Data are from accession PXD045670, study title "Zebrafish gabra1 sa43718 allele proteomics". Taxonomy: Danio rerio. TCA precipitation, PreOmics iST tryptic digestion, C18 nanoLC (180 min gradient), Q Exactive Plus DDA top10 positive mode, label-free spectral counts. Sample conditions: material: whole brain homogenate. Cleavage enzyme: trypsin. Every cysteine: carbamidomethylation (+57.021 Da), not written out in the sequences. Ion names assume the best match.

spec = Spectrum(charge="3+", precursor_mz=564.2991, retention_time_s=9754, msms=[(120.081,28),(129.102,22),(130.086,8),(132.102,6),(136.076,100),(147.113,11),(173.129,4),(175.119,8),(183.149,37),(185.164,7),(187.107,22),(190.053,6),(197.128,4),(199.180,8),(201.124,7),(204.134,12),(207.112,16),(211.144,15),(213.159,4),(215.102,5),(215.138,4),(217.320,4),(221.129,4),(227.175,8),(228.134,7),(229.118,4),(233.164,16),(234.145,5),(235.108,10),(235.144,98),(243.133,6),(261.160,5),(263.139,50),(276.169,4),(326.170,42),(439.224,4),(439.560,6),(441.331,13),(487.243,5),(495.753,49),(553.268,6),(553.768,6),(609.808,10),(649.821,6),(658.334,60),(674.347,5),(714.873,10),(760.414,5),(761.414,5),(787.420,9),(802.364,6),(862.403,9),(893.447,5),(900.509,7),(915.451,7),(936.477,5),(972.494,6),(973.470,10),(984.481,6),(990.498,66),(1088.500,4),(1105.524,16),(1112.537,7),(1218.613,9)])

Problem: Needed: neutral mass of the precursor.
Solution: Neutral mass: 1689.875 Da; formula: (m/z − 1.00728) × 3.

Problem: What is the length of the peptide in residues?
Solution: It contains 14 residues.

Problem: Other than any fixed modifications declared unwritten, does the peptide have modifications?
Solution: No, none to report.

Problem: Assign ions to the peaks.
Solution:
y1 +K	147.113
y2 +G	204.134
y7	893.447
y8 +P	990.498
y8++	495.753
y9 +D	1105.524
y9++	553.268
y10 +L	1218.613
y10++	609.808
y11++ +P	658.334
y11+++	439.224
y12++ +I	714.873
b2 +YV	263.139
y1-H2O	129.102
y1-NH3	130.086
y2-NH3	187.107
y8-H2O	972.494
y8-NH3	973.470
y8-NH3++	487.243
y9-NH3	1088.500
y11-NH3++	649.821
a2	235.144
int. IP-CO	183.149
int. VI-CO	185.164
int. LD-CO	201.124
int. IP	211.144
int. VI	213.159
int. LD	229.118
int. PLD	326.170
F immonium	120.081
Y immonium	136.076
y11+++ isotope	439.560
y9++ isotope	553.768

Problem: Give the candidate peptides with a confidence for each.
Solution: YVIPLDPFREEQGK, confident